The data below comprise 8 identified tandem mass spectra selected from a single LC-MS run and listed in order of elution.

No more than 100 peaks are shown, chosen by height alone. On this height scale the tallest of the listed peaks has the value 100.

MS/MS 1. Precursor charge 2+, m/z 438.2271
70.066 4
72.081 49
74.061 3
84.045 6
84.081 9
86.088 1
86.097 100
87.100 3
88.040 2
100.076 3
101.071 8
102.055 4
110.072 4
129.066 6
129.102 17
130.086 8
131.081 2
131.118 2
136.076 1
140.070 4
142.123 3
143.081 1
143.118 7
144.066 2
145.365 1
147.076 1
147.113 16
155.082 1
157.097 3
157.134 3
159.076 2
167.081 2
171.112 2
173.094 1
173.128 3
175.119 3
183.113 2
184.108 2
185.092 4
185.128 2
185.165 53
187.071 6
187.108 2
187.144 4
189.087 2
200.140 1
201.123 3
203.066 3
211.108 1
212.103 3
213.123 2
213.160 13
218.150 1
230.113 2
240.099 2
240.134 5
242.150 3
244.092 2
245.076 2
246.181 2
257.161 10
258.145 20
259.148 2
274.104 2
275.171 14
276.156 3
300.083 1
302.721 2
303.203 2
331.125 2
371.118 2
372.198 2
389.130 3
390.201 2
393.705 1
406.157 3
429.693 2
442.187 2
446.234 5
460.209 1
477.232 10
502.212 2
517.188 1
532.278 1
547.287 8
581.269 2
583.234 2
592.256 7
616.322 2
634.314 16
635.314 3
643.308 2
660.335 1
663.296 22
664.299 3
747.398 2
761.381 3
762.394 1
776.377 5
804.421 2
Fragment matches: imm. V 72.081; imm. Q-NH3 84.045; imm. K-NH3 84.081; imm. L/I 86.097; imm. L/I M+1 87.100; imm. D 88.040; imm. Q 101.071; y1-H2O 129.102; y1-NH3 130.086; y1 147.113; internal LA-CO 157.134; internal AD-CO 159.076; internal LA 185.128; a2 185.165; internal AD 187.071; internal DS 203.066; b2 213.160; y4-H2O^2 230.113; internal DQ 244.092; y2-H2O 257.161; y2-NH3 258.145; y2-NH3 M+1 259.148; internal ADS 274.104; y2 275.171; internal SDQ 331.125; internal ADSD 389.130; y3 390.201; y4-NH3 460.209; y4 477.232; y5 592.256; y6 663.296; y6 M+1 664.299; y7 776.377
Top hit: VLADSDQK
Confidence: high, 99%
Lower-ranked matches: nothing close
Share of listed intensity explained: 69% | Protein: Alanine--tRNA ligase, cytoplasmic (aars-2, O01541) | Protein's organism: Caenorhabditis elegans | Observed mass: 874.440 Da

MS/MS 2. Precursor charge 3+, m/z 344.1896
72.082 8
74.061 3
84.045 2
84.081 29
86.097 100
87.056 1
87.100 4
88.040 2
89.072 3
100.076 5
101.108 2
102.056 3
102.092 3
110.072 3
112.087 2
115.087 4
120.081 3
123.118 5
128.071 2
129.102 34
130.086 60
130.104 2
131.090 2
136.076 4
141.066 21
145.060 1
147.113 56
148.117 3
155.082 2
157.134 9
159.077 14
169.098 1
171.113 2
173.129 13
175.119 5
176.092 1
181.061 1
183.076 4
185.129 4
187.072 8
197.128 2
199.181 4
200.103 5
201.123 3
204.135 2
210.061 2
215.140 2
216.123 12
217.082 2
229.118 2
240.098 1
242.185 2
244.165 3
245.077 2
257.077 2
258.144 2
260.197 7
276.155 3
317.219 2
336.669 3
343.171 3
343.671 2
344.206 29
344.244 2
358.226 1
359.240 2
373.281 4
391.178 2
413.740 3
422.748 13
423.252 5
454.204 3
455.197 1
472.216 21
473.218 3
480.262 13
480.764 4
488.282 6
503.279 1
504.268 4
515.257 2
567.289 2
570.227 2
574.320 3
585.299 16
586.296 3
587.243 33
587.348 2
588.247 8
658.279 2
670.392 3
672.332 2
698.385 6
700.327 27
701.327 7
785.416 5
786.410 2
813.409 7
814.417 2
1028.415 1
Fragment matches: y1^2 74.061; imm. E-H2O 84.045; imm. K-NH3 84.081; imm. L/I 86.097; imm. L/I M+1 87.100; imm. D 88.040; imm. K 101.108; imm. E 102.056; imm. R-NH3 112.087; y1-H2O 129.102; y1-NH3 130.086; y1-H2O M+1 130.104; y1-NH3 M+1 131.090; y1 147.113; y1 M+1 148.117; a2 159.077; b2 187.072; internal DL-CO 201.123; internal DE-CO 217.082; internal DL 229.118; y2-H2O 242.185; internal DE 245.077; y2 260.197; internal RAD 343.171; y6^2 358.226; y3 373.281; y7-H2O^2 413.740; y7^2 422.748; y7^2 M+1 423.252; b4-H2O 454.204; b4 472.216; b4 M+1 473.218; y8^2 480.262; y8^2 M+1 480.764; b6 658.279
Top hit: ADERADLIK
Confidence: high, 99%
Lower-ranked matches: nothing close
Share of listed intensity explained: 56% | Observed mass: 1029.547 Da

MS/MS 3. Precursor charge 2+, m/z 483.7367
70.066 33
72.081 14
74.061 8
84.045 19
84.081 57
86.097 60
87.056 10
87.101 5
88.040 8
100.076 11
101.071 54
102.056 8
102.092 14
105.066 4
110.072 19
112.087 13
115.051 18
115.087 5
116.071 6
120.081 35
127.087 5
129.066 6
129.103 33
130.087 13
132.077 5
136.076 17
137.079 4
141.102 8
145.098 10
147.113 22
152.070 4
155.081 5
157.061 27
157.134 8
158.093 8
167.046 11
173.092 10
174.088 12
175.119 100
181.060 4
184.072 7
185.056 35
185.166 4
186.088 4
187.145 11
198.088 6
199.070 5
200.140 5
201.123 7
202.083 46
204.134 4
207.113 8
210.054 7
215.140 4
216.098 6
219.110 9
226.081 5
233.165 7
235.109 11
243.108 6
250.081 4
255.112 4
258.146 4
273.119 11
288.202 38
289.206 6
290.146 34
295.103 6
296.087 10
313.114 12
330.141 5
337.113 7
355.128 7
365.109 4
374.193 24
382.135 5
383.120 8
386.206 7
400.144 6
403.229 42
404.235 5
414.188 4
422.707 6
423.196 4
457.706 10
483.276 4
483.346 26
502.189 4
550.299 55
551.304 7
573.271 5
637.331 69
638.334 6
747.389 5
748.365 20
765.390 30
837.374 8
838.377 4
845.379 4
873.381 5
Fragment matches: imm. Q-NH3 84.045; imm. L/I 86.097; imm. N 87.056; imm. L/I M+1 87.101; imm. D 88.040; imm. Q 101.071; imm. R-NH3 112.087; imm. F 120.081; y1-NH3 158.093; a2 174.088; y1 175.119; b2-H2O 184.072; b2-NH3 185.056; internal QS-H2O 198.088; b2 202.083; internal SF-CO 207.113; internal QS 216.098; internal SF 235.109; internal NQ 243.108; y2-NH3 273.119; y2 290.146; b3-NH3 313.114; b3 330.141; y6-H2O^2 374.193; y3-NH3 386.206; b4-NH3 400.144; y3 403.229; y3 M+1 404.235; y4 550.299; y4 M+1 551.304; y5 637.331; y5 M+1 638.334; y6-NH3 748.365; y6 765.390
Top hit: SNQSFIDR
Confidence: high, 99%
Lower-ranked matches: nothing close
Share of listed intensity explained: 55% | Protein: NADPH--cytochrome P450 reductase (emb-8, Q09590) | Protein's organism: Caenorhabditis elegans | Observed mass: 965.459 Da

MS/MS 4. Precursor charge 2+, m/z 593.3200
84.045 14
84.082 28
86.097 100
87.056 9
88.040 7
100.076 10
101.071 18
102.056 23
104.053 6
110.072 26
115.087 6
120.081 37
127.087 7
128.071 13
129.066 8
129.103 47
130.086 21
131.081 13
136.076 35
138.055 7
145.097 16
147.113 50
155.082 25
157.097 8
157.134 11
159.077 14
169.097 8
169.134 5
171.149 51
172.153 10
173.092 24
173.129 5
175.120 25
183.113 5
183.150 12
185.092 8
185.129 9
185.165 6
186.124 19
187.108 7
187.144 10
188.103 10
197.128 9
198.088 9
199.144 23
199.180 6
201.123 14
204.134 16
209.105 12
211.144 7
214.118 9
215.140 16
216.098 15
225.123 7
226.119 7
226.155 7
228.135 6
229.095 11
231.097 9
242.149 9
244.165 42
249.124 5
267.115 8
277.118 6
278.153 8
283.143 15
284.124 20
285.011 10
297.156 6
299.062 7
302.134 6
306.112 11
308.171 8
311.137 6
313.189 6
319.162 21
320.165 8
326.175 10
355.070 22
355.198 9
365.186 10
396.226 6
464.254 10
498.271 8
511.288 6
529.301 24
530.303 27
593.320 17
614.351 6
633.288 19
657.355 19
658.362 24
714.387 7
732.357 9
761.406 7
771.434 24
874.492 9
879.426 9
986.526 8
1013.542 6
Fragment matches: imm. E-H2O 84.045; imm. K-NH3 84.082; imm. L/I 86.097; imm. E 102.056; imm. M 104.053; imm. H 110.072; y1-H2O 129.103; y1-NH3 130.086; a2 145.097; y1 147.113; b2-H2O 155.082; b2 173.092; y2 278.153; b3-H2O 284.124; b3 302.134; internal IGH 308.171; y3 365.186; y4 464.254; y9-H2O^2 498.271; prec^2 593.320; y6 714.387; y9 1013.542
Top hit: ATEIGHLVSMK
Confidence: high, 99%
Lower-ranked matches: nothing close
Share of listed intensity explained: 33% | Protein: DNA replication licensing factor MCM7 (mcm-7, O16297) | Protein's organism: Caenorhabditis elegans | Observed mass: 1184.625 Da

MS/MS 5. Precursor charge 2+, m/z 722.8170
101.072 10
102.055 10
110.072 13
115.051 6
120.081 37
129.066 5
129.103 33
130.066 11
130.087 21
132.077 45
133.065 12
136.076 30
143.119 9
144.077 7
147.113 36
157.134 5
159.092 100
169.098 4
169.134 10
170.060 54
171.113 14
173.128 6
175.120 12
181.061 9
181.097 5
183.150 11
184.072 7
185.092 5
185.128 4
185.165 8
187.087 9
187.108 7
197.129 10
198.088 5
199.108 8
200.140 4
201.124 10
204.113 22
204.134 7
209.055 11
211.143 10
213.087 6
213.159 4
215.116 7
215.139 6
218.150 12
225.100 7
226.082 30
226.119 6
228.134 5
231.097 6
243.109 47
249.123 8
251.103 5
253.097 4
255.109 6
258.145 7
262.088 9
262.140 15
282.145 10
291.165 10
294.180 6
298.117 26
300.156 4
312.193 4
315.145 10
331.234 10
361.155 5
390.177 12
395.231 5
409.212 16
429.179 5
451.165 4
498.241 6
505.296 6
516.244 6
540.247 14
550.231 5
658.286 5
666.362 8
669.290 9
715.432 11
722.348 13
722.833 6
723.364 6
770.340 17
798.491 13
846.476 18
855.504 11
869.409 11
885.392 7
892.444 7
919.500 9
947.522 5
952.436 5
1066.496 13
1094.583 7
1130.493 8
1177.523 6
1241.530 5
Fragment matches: imm. Q 101.072; imm. E 102.055; imm. F 120.081; y1-H2O 129.103; y1-NH3 130.087; y1 147.113; imm. W 159.092; y2 262.140; b2-NH3 298.117; b2 315.145; internal NM(ox)V 361.155; y3 409.212; y4 540.247; y5 669.290; y6 770.340; y7 869.409; y9-CH4SO 1066.496; y9 1130.493; y10-NH3 1241.530
Top hit: WQNM(ox)VTEMFDK
Confidence: high, 99%
Lower-ranked matches: nothing close
Share of listed intensity explained: 33% | Protein: Transmembrane protein (msa-1, P91844) | Protein's organism: Caenorhabditis elegans | Observed mass: 1443.619 Da
Probable co-eluting peptide: IPTTIGM(ox)PLTISGK, charge 2, m/z 722.91; its peaks: y2 204.134; b2 211.143; y3 291.165; b3 312.193; y5 505.296; y7 715.432

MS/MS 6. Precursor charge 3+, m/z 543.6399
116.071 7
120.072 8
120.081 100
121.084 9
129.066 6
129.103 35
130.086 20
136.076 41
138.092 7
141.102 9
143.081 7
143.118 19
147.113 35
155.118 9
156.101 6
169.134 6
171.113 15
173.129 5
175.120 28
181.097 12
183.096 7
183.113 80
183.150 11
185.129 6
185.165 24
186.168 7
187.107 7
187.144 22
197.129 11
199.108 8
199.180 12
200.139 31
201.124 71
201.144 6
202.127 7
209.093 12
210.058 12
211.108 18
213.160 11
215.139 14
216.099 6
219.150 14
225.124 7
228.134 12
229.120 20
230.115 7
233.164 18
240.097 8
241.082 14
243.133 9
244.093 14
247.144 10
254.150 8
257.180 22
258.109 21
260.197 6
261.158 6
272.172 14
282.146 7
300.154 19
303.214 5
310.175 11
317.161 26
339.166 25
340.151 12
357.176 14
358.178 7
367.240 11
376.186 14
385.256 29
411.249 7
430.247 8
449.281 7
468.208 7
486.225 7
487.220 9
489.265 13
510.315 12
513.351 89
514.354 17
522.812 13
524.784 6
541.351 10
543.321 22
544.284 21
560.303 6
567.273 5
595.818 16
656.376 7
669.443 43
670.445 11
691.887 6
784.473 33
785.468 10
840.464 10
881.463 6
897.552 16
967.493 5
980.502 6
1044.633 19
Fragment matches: imm. F 120.081; imm. F M+1 121.084; y1-H2O 129.103; y1-NH3 130.086; y1 147.113; internal VP-CO 169.134; internal VP 197.129; y3-NH3^2 200.139; a2 201.124; a2 M+1 202.127; b2-H2O 211.108; internal VF-CO 219.150; internal VQ 228.134; b2 229.120; internal QE-CO 230.115; internal FL-CO 233.164; internal QE-H2O 240.097; internal VF 247.144; internal GVP 254.150; y4^2 257.180; internal QE 258.109; internal FL 261.158; y2 303.214; b3-H2O 339.166; b3-NH3 340.151; b3 357.176; internal EVF-H2O 358.178; internal EVF 376.186; y8^2 449.281; b4-H2O 468.208; b4 486.225; y4 513.351; y4 M+1 514.354; y9^2 522.812; b5-H2O 567.273; y6 669.443; y6 M+1 670.445; y12-H2O^2 691.887; y7 784.473; y8 897.552; y9 1044.633
Top hit: EVQEVFLDGVPIRK
Confidence: high, 99%
Lower-ranked matches: nothing close
Share of listed intensity explained: 52% | Protein: Vacuolar protein sorting-associated protein 45 (vps-45, H2KYN0) | Protein's organism: Caenorhabditis elegans | Observed mass: 1627.898 Da

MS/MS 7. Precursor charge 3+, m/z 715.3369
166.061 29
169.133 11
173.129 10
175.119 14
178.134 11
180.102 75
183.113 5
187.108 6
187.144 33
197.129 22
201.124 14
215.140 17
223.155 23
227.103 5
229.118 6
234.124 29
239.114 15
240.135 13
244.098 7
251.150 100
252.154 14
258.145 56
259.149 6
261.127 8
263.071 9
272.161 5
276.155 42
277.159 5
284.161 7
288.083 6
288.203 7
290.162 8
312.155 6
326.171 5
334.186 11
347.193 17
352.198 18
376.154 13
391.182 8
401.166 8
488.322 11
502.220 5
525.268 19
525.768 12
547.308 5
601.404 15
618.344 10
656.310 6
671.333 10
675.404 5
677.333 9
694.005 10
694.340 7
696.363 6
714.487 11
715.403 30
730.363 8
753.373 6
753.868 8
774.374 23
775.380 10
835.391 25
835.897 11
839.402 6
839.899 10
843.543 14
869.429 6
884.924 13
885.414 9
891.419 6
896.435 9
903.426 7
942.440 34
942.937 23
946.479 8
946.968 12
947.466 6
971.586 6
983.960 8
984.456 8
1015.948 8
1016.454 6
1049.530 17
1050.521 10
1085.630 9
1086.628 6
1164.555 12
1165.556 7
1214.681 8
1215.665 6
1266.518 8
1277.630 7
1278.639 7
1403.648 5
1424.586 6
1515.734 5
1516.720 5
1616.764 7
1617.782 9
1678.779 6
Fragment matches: b2-CH4SO 197.129; y2-H2O 258.145; y2-H2O M+1 259.149; b2 261.127; internal ASL 272.161; y2 276.155; y2 M+1 277.159; b3-CH4SO 312.155; y3 347.193; b3 376.154; y5 547.308; y6 618.344; prec-CH4SO^3 694.005; prec-CH4SO^3 M+1 694.340; y14^2 835.391; y14^2 M+1 835.897; y15^2 884.924; y16^2 942.440; y16^2 M+1 942.937; y17-CH4SO^2 983.960; y17-CH4SO^2 M+1 984.456; y17^2 1015.948; y17^2 M+1 1016.454
Top hit: LM(ox)DVYERLDEMDASLAEK
Confidence: high, 99%
Lower-ranked matches: nothing close
Share of listed intensity explained: 27% | Observed mass: 2142.989 Da
Probable co-eluting peptide: LHTLGDDLLDYRPEIDEK, charge 3, m/z 714.70; its peaks: b2 251.150; b3 352.198; y3 391.182; y6 730.363; y8 1049.530; y9 1164.555; y10 1277.630

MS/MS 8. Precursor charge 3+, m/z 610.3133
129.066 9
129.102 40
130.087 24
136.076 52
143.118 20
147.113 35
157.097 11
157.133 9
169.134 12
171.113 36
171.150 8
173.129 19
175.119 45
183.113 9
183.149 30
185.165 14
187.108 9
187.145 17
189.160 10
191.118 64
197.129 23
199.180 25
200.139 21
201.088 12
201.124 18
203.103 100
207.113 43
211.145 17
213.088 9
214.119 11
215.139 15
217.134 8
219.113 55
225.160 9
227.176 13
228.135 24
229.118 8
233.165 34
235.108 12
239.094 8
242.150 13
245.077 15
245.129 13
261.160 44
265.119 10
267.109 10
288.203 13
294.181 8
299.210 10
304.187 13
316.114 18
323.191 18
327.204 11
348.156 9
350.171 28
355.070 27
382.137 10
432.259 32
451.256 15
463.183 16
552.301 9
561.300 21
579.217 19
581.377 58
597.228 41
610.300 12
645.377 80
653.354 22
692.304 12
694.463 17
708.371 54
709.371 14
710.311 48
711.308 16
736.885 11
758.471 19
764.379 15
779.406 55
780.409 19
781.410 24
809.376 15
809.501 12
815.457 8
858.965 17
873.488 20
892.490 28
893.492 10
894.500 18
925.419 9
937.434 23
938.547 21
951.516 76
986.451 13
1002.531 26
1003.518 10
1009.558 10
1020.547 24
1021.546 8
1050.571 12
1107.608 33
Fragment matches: y1 175.119; b2 267.109; y2 288.203; b3 382.137; y4 432.259; y5 561.300; b5-H2O 579.217; b5 597.228; b6-H2O 692.304; y6 708.371; y6 M+1 709.371; b6 710.311; y7 779.406; y7 M+1 780.409; b7 809.376; y8 892.490; y8 M+1 893.492; b8 937.434; y9-H2O 1002.531; y9-NH3 1003.518; y9 1020.547; y9 M+1 1021.546
Top hit: EHDSQIVQIAFESGLR
Confidence: high, 99%
Lower-ranked matches: nothing close
Share of listed intensity explained: 24% | Protein: Regulation of longevity by E3 ubiquitin-protein ligase (rle-1, O45962) | Protein's organism: Caenorhabditis elegans | Observed mass: 1827.918 Da
Probable co-eluting peptide: FAEDLPLM(ox)LR, charge 2, m/z 610.82; its peaks: b2 219.113; b3 348.156; b4 463.183; y5 645.377; y7 873.488

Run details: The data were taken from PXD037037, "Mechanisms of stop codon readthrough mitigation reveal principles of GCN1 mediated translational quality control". Organisms in this study: Caenorhabditis elegans and Homo sapiens. The sample was digested using trypsin. The mass spectrometer used was Q Exactive HF, with HCD as the fragmentation method.